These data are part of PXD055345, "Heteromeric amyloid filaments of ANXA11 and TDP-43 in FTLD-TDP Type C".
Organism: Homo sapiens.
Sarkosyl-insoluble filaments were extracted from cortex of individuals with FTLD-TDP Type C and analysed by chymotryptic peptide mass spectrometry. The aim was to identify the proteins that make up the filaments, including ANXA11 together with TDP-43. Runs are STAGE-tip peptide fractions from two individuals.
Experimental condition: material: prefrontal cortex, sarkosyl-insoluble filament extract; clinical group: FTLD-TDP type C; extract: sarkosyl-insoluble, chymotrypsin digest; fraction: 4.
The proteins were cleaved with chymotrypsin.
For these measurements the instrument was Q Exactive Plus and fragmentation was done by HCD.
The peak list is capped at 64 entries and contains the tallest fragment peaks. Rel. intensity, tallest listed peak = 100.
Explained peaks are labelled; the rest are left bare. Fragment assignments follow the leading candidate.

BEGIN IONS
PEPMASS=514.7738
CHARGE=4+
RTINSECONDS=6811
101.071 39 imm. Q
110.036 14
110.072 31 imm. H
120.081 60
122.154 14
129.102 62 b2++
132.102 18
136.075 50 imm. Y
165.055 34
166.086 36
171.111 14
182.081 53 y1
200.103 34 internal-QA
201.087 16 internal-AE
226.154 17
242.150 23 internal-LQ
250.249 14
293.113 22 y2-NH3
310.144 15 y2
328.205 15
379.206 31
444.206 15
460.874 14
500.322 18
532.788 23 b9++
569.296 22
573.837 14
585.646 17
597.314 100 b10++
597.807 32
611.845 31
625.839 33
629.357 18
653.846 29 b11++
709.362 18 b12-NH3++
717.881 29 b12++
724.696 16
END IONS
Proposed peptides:
* KKVHEEEIAELQAQIQY | 0.90
Calculated monoisotopic mass: 2055.0637 Da
Explained intensity: 52%
Backbone bonds with an ion: 7 of 16
Protein: Neurofilament light polypeptide (NEFL, P07196)
Order not shown by the fragments: V3-A9, A13-I15